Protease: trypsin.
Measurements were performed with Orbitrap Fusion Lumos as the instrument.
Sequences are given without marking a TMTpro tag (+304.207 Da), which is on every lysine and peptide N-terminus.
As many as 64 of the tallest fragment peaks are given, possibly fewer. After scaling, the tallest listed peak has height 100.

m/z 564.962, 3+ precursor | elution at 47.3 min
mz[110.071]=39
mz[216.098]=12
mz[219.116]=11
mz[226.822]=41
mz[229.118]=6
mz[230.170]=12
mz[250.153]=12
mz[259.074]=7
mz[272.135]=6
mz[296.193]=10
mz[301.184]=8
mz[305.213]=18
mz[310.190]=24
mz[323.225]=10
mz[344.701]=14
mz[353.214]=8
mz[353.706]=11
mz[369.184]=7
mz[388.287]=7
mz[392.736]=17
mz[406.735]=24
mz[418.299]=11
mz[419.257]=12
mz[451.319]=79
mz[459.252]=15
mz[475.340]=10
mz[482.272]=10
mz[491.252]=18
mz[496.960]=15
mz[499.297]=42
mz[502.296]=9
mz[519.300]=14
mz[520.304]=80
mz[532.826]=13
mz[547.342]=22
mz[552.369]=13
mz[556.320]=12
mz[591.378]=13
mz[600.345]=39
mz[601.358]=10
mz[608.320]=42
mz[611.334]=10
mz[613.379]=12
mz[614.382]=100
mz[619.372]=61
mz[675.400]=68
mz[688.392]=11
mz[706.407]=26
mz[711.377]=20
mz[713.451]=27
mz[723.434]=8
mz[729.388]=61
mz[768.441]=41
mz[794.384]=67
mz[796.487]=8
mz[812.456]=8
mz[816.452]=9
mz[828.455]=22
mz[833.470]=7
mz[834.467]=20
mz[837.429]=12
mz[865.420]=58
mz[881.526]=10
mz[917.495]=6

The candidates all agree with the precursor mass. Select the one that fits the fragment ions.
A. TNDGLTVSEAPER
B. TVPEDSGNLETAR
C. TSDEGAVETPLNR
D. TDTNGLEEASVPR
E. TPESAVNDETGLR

Answer: C
How many b and y ions match? 1 for A, 0 for B, 8 for C, 0 for D and 0 for E.

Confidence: 0.99
Fragment annotation: 250.153 is y(4)^2+ | 272.135 is y(2)-NH3 | 305.213 is whole tag | 482.272 is y(4)-NH3 | 499.297 is y(4) | 600.345 is y(5) | 608.320 is b(3) | 711.377 is y(6)-H2O | 729.388 is y(6) | 794.384 is b(5) | 828.455 is y(7) | 837.429 is a(6) | 865.420 is b(6)
Likely also present: NTVSQM[Oxidation]VYK/3 at m/z 565.32, with 451.319 is y(1) | 520.304 is b(2) | 614.382 is y(2) | 619.372 is b(3) | 706.407 is b(4) | 713.451 is y(3) | 834.467 is b(5)